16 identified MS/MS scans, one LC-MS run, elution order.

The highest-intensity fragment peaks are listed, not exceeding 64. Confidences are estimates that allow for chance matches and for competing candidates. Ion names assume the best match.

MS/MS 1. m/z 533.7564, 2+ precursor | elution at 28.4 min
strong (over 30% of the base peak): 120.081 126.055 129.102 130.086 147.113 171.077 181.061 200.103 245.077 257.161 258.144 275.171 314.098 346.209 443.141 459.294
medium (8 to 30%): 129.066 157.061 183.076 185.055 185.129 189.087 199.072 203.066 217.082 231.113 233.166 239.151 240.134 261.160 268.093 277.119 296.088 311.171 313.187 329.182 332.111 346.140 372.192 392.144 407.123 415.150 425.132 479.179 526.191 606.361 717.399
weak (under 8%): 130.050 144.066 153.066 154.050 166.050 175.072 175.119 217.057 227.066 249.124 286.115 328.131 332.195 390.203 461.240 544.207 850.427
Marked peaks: y1 +K = 147.113 | y2 +Q = 275.171 | y3 +A = 346.209 | y4 +I = 459.294 | y5 +F = 606.361 | y7 +DE = 850.427 | b2 +ES = 217.082 | b3 +D = 332.111 | y1-H2O = 129.102 | y1-NH3 = 130.086 | y2-H2O = 257.161 | y2-NH3 = 258.144 | y3-NH3 = 329.182 | y6-H2O = 717.399 | b2-H2O = 199.072 | b3-H2O = 314.098 | b4-H2O = 443.141 | a2 = 189.087 | SD-CO internal = 175.072 | SD-H2O internal = 185.055 | IA internal = 185.129 | AQ internal = 200.103 | SD internal = 203.066 | DE-H2O internal = 227.066 | FI-CO internal = 233.166 | DE internal = 245.077 | EF-CO internal = 249.124 | FI internal = 261.160 | EF internal = 277.119 | IAQ internal = 313.187 | FIA internal = 332.195 | EFI-H2O internal = 372.192 | EFI internal = 390.203 | DEF internal = 392.144 | EFIA internal = 461.240 | SDEF internal = 479.179 | imm. F = 120.081
Matches:
#1 ESDEFIAQK (near certain)

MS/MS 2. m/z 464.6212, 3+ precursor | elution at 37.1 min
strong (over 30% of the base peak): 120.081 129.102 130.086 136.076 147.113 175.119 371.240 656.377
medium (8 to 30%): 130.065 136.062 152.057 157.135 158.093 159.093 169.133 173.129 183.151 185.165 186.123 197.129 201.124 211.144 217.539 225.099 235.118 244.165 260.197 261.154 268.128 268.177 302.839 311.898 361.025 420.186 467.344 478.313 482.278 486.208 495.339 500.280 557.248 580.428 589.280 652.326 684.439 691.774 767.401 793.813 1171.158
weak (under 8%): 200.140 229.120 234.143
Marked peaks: y1 +R = 175.119 | y3 +PV = 371.240 | y3^2 = 186.123 | y4 +E = 500.280 | y6 +GV = 656.377 | b4 = 495.339 | y1-NH3 = 158.093 | y7-NH3 = 767.401 | b2-NH3 = 268.177 | b4-NH3 = 478.313 | a4 = 467.344
Matches:
#1 KRPLLQGVEPVR (very likely)

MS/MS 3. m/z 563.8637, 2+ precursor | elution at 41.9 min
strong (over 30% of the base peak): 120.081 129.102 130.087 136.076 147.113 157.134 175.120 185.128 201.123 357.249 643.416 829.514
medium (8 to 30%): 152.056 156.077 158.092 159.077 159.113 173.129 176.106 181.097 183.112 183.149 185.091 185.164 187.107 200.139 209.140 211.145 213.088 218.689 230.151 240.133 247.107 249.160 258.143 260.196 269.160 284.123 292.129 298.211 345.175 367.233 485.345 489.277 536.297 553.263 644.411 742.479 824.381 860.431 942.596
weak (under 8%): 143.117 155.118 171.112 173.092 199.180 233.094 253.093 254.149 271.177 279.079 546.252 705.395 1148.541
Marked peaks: y1 +K = 147.113 | y2 +L = 260.196 | y3 +P = 357.249 | y4 +K = 485.345 | y6 +GT = 643.416 | y7 +V = 742.479 | y8 +S = 829.514 | y9 +L = 942.596 | b2 +AL = 185.128 | b3 +L = 298.211 | y1-H2O = 129.102 | y1-NH3 = 130.087 | b4-H2O = 367.233 | a2 = 157.134 | VGT-H2O internal = 240.133 | VGT internal = 258.143 | SVGT internal = 345.175
Matches:
#1 ALLSVGTKPLK (near certain)

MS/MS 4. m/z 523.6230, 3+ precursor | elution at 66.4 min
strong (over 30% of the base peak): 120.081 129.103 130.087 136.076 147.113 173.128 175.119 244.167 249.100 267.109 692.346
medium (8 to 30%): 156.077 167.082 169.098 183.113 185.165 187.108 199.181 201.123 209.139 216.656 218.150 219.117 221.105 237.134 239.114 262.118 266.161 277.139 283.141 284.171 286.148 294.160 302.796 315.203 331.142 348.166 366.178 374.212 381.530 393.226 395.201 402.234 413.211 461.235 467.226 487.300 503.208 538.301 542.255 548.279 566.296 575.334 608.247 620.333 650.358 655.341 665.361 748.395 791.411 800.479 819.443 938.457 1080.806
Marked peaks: y1 +K = 147.113 | y2 +A = 218.150 | y6 = 665.361 | b6 = 692.346 | b7 +V = 791.411 | y1-H2O = 129.103 | y1-NH3 = 130.087 | y2-NH3 = 201.123 | b2-NH3 = 277.139 | b3-H2O^2 = 187.108 | imm. F = 120.081
Matches:
#1 HRPSVDVLFNSVAK (very likely)
Probably mixed in: SLEHVLSM[+15.9949]IEEHK (3+, m/z 523.26): y2 = 284.171 | y3 = 413.211 | b4 = 467.226 | y4 = 542.255 | b5 = 566.296 | y5 = 655.341

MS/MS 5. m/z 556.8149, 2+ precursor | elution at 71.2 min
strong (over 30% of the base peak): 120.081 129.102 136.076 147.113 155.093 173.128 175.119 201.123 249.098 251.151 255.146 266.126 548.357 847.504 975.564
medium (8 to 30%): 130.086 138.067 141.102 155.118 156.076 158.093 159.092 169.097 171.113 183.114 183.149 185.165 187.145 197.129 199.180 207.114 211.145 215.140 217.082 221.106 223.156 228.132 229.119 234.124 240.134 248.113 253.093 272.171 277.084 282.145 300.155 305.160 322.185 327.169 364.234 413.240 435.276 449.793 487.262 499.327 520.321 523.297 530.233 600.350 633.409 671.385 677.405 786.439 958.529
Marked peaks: y1 +R = 175.119 | y2 +F = 322.185 | y3 +L = 435.276 | y4 +L = 548.357 | y5 +E = 677.405 | y7 +GI = 847.504 | y8 +Q = 975.564 | b2 +HQ = 266.126 | y1-NH3 = 158.093 | y2-NH3 = 305.160 | y8-NH3 = 958.529 | b2-H2O = 248.113 | b2-NH3 = 249.098 | GIE-H2O internal = 282.145 | GIE internal = 300.155 | GIEL internal = 413.240 | imm. F = 120.081
Matches:
#1 HQGIELLFR (near certain)
Probably mixed in: LHILGVM[+15.9949]ESAISQPR (3+, m/z 556.30): b2 = 251.151 | y2 = 272.171 | b3 = 364.234 | y4 = 487.262 | y5 = 600.350 | b6 = 633.409 | y6 = 671.385

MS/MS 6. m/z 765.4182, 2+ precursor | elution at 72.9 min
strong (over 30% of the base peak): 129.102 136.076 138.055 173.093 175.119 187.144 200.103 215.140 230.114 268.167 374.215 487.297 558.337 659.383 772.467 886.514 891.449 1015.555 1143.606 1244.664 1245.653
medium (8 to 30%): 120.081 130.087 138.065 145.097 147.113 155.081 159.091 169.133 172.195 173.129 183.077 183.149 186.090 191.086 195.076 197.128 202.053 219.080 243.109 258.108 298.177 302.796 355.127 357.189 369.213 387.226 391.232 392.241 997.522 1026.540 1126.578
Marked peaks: y1 +R = 175.119 | y3 +AQ = 374.215 | y4 +L = 487.297 | y5 +A = 558.337 | y6 +T = 659.383 | y7 +L = 772.467 | y8 +N = 886.514 | y9 +E = 1015.555 | y10 +Q = 1143.606 | y11 +T = 1244.664 | b2 +AT = 173.093 | b4 +IT = 387.226 | y3-NH3 = 357.189 | y10-NH3 = 1126.578 | b2-H2O = 155.081 | b3-H2O = 268.167 | b4-H2O = 369.213 | a2 = 145.097 | TI-CO internal = 187.144 | TI-H2O internal = 197.128 | AQ internal = 200.103 | TI internal = 215.140 | TQ internal = 230.114 | QE internal = 258.108
Matches:
#1 ATITQENLTALAQR (near certain)

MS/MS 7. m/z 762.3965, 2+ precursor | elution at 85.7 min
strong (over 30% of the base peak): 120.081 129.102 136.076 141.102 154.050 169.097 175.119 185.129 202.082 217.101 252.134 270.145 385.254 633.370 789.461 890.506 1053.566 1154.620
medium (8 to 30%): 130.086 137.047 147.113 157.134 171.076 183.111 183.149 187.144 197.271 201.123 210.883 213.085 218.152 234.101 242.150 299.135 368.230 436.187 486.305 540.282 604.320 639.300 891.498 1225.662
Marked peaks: y1 +R = 175.119 | y3 +PI = 385.254 | y4 +T = 486.305 | y5 +F = 633.370 | y7 +GV = 789.461 | y8 +T = 890.506 | y9 +Y = 1053.566 | y10 +T = 1154.620 | y11 +A = 1225.662 | b2 +SN = 202.082 | b3 +P = 299.135 | y3-NH3 = 368.230 | y11-H2O^2 = 604.320 | PA-CO internal = 141.102 | PA internal = 169.097 | PAT-H2O internal = 252.134 | PAT internal = 270.145 | imm. F = 120.081 | imm. Y = 136.076
Matches:
#1 SNPATYTGVFTPIR (near certain)

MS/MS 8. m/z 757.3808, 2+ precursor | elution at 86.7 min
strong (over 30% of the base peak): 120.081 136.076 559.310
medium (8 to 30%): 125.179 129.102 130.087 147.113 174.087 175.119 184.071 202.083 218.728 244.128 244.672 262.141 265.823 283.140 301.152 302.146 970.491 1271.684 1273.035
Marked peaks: y1 +K = 147.113 | y2 +D = 262.141 | y5 +PSI = 559.310 | y8 +FTY = 970.491 | b2 +NS = 202.083 | b3 +V = 301.152 | y1-H2O = 129.102 | y1-NH3 = 130.087 | y2-H2O = 244.128 | b2-H2O = 184.071 | b3-H2O = 283.140 | a2 = 174.087 | imm. F = 120.081 | imm. Y = 136.076
Matches:
#1 NSVSGVFTYPSIDK (very likely)

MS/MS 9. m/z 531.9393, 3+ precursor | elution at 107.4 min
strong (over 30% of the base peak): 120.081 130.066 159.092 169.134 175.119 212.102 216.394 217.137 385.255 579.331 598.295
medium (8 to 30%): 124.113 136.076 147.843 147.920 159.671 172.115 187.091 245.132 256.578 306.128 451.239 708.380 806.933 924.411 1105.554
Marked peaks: y1 +R = 175.119 | y3 +PL = 385.255 | y5 +GH = 579.331 | y6 +E = 708.380 | y9 +PNW = 1105.554 | b2 +IM = 245.132 | a2 = 217.137 | PN internal = 212.102 | imm. W = 159.092
Matches:
#1 IMMLPNWEGHPLR (near certain)

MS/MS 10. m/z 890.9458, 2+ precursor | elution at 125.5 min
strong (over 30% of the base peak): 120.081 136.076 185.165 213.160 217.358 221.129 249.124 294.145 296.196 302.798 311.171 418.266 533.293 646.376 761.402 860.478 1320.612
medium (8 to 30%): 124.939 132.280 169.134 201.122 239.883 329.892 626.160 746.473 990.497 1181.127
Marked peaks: y4 = 418.266 | y5 +D = 533.293 | y6 +I = 646.376 | y7 +D = 761.402 | y8 +V = 860.478 | y12 = 1320.612 | b2 +VL = 213.160 | b3-H2O = 296.196 | a2 = 185.165 | TV internal = 201.122 | TF-CO internal = 221.129 | TF internal = 249.124 | imm. F = 120.081
Matches:
#1 VLTFTDDEVDIDATVK (very likely)

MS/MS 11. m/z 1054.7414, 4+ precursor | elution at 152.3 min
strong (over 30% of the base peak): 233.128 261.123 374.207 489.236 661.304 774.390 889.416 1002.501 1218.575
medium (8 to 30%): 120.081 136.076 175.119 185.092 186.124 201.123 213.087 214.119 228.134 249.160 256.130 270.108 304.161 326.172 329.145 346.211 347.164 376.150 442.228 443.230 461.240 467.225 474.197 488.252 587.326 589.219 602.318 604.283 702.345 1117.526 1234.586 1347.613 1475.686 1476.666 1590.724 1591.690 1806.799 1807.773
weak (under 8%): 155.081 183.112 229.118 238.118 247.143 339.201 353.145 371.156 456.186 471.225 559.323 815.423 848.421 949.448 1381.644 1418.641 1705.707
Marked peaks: y1 +R = 175.119 | y2 +E = 304.161 | y3 +Y = 467.225 | y4 +H = 604.283 | y5 +G = 661.304 | y6 +L = 774.390 | y7 +D = 889.416 | y8 +L = 1002.501 | y9 +D = 1117.526 | y10 +T = 1218.575 | y11 +E = 1347.613 | y12 +A = 1418.641 | y13 +G = 1475.686 | b2 +LD = 229.118 | b3 +P = 326.172 | b4 +Y = 489.236 | b5 +I = 602.318 | b7 +NV = 815.423 | b4-H2O = 471.225 | a2 = 201.123 | a4 = 461.240 | PG internal = 155.081 | SP internal = 185.092 | NV-CO internal = 186.124 | DP internal = 213.087 | NV internal = 214.119 | IN internal = 228.134 | PY-CO internal = 233.128 | PGT-H2O internal = 238.118 | VF internal = 247.143 | PGT internal = 256.130 | PY internal = 261.123 | DPG internal = 270.108 | NVD internal = 329.145 | PIQ internal = 339.201 | VFV internal = 346.211 | DPGT internal = 371.156 | PYI internal = 374.207 | DPY internal = 376.150 | INVD internal = 442.228 | PYIN internal = 488.252 | PYINVD internal = 702.345 | imm. F = 120.081 | imm. Y = 136.076
Matches:
#1 LDPYINVDPGTMSPIQHGEVFVTDDGAETDLDLGHYER (near certain)

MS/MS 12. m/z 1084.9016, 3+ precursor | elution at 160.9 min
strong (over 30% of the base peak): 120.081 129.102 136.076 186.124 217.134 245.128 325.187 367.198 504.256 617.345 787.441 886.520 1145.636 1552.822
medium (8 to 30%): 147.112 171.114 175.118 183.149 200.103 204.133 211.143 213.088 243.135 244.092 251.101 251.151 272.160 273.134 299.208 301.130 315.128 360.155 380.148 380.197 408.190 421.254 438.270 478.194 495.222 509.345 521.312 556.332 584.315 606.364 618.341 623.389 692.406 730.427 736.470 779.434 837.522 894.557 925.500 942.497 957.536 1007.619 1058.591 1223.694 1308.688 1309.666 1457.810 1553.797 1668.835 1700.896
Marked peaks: y1 +K = 147.112 | y2 +G = 204.133 | y3 +Y = 367.198 | y4 +H = 504.256 | y5 +L = 617.345 | y6 +L = 730.427 | y7 +G = 787.441 | y8 +V = 886.520 | y9 +A = 957.536 | y10 +T = 1058.591 | y11 +S = 1145.636 | y12 +Y = 1308.688 | y14 +PF = 1552.822 | b2 +IG = 171.114 | b3 +K = 299.208 | b5 +PL = 509.345 | b6 +N = 623.389 | b7 +I = 736.470 | b8 +T = 837.522 | b9 +G = 894.557 | b10 +L = 1007.619 | b12 +TD = 1223.694 | b14 +YA = 1457.810 | b16 +QD = 1700.896 | b29^2 = 1553.797 | y1-H2O = 129.102 | y2-H2O = 186.124 | b6-NH3 = 606.364 | b25-H2O^2 = 1309.666 | PL-CO internal = 183.149 | AQ internal = 200.103 | PL internal = 211.143 | DP internal = 213.088 | PF-CO internal = 217.134 | QD internal = 244.092 | PF internal = 245.128 | YS internal = 251.101 | LH internal = 251.151 | ITG internal = 272.160 | HY-CO internal = 273.134 | HY internal = 301.130 | AQD internal = 315.128 | PLN internal = 325.187 | DPF internal = 360.155 | TDY internal = 380.148 | PFY internal = 408.190 | GLLH internal = 421.254 | PLNI internal = 438.270 | DYAQ internal = 478.194 | PFYS internal = 495.222 | imm. F = 120.081 | imm. Y = 136.076
Matches:
#1 IGKPLNITGLTDYAQDPFYSTAVGLLHYGK (near certain)

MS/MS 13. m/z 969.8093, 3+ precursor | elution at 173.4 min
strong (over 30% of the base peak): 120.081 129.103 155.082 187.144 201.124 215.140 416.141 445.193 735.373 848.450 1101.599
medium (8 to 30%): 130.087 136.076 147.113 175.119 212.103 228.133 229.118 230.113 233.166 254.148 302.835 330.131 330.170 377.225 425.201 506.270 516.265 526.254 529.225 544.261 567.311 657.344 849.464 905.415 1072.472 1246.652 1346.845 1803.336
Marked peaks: y1 +K = 147.113 | y3 +MV = 377.225 | y4 +E = 506.270 | y6 +TQ = 735.373 | y7 +L = 848.450 | y10 +PGV = 1101.599 | b2 +TL = 215.140 | b3 +D = 330.170 | b4 +D = 445.193 | b5 +V = 544.261 | b6 +I = 657.344 | b10 = 1072.472 | y1-H2O = 129.103 | y1-NH3 = 130.087 | b5-H2O = 526.254 | a2 = 187.144 | a5 = 516.265 | GP internal = 155.082 | LD-CO internal = 201.124 | GPG internal = 212.103 | IN internal = 228.133 | LD internal = 229.118 | TQ internal = 230.113 | PGV internal = 254.148 | DDV internal = 330.131 | NDAD internal = 416.141 | imm. F = 120.081
Matches:
#1 TLDDVINDADIFLGC[+57.0215]SGPGVLTQEMVK (very likely)

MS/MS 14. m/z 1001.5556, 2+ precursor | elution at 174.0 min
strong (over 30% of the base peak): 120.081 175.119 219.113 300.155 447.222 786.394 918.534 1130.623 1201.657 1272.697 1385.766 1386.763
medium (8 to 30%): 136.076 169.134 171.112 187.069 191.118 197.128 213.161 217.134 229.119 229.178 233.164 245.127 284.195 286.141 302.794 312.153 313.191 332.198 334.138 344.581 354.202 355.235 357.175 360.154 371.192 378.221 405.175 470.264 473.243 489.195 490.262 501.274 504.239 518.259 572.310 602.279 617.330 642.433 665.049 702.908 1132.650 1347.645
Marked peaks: y1 +R = 175.119 | y6 = 642.433 | y8 +FE = 918.534 | y10 +PD = 1130.623 | y11 +A = 1201.657 | y12 +A = 1272.697 | y13 +L = 1385.766 | b2 +FA = 219.113 | b3 +L = 332.198 | b4 +D = 447.222 | b5 +A = 518.259 | b6 +V = 617.330 | a2 = 191.118 | AV internal = 171.112 | DA internal = 187.069 | VL internal = 213.161 | LD internal = 229.119 | AVL internal = 284.195 | DAV internal = 286.141 | ALD internal = 300.155 | AVLA internal = 355.235 | PDF internal = 360.154 | ALDA internal = 371.192 | PDFE internal = 489.195 | PDFEL internal = 602.279 | imm. F = 120.081 | y13 13C = 1386.763
Matches:
#1 FALDAVLAAPDFELVGVVR (near certain)

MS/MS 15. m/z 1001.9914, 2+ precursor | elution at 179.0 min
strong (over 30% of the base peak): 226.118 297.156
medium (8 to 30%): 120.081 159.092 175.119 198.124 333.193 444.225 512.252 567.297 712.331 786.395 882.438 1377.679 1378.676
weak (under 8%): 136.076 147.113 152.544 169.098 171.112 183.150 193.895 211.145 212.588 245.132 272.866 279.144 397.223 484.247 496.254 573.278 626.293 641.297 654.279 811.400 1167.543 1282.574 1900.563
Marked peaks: y1 +K = 147.113 | y2 +W = 333.193 | y3 +Y = 496.254 | y4 +A = 567.297 | y9 = 1167.543 | y11 +PL = 1377.679 | b6 = 626.293 | APQ internal = 297.156 | PLW internal = 397.223 | FAPQ internal = 444.225 | PLWD internal = 512.252 | PLWDE internal = 641.297 | PLWDEA internal = 712.331 | imm. F = 120.081 | imm. Y = 136.076 | imm. W = 159.092 | y11 13C = 1378.676
Matches:
#1 [-17.0265]-QFAPQAPLWDEAVAYWK (very likely)

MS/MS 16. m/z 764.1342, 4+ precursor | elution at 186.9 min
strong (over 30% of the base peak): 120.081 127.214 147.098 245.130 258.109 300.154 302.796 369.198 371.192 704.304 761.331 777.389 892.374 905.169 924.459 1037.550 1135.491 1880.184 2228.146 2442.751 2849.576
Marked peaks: y3 +GHR = 369.198 | y6 +GYD = 704.304 | y7 +G = 761.331 | y8 +M = 892.374 | y11 +GSV = 1135.491 | b7 = 777.389 | b8 +F = 924.459 | b9 +L = 1037.550 | AGE internal = 258.109 | AEV internal = 300.154 | AEVA internal = 371.192 | imm. F = 120.081
Matches:
#1 INHSPDLFLIAEVAGEIVGSVMGGYDGHR (very likely)

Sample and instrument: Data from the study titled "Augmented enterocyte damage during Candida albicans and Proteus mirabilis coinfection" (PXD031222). Species in the dataset: Candida albicans and Proteus mirabilis HI4320. Experimental condition: strain: HI4320; medium: KBM cell culture medium; treatment: none (unconditioned medium); time: 5 h. Digestion: trypsin. Spectra from Q Exactive HF.